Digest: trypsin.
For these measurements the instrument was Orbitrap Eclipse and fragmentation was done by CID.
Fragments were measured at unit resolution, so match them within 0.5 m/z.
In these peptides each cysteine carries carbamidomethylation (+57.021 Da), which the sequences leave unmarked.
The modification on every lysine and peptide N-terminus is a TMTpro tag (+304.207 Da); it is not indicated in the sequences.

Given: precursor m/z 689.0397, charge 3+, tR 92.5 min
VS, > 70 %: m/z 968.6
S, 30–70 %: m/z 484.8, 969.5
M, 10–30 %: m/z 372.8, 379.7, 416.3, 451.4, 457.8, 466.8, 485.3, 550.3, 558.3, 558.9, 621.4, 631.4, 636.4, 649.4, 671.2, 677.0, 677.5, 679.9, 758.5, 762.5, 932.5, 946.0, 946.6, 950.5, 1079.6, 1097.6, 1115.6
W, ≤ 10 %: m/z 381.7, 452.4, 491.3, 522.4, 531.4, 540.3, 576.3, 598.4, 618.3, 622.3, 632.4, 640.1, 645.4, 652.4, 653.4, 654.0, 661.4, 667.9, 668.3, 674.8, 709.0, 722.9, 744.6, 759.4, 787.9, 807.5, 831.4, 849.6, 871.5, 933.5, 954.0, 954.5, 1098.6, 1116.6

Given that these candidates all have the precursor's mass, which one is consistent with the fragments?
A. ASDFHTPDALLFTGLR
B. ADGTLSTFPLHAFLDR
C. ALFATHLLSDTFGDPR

B; ADGTLSTFPLHAFLDR. Ion matches (b and y): 4 for A, 20 for B and 4 for C.

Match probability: 99%
What each peak is: 968.6 is y8+, 969.5 is y8+ isotope, 484.8 is y8++, 758.5 is y6+ or b12++, 649.4 is b4+, 621.4 is y5+, 946.0 is b15++, 932.5 is b7-H2O+, 631.4 is b4-H2O+, 1097.6 is b8+, 762.5 is b5+, 558.3 is y9++, 379.7 is y6++, 950.5 is b7+, 550.3 is y4+, 1115.6 is y9+, 1079.6 is b8-H2O+, 722.9 is b11++, 871.5 is y7+, 540.3 is b8-H2O++, 652.4 is y11++, 1116.6 is y9+ isotope, 645.4 is b10-H2O++, 787.9 is y14++, 491.3 is b2+, 849.6 is b6+, 709.0 is y12++, 622.3 is y5+ isotope, 933.5 is b7-H2O+ isotope, 632.4 is b4-H2O+ isotope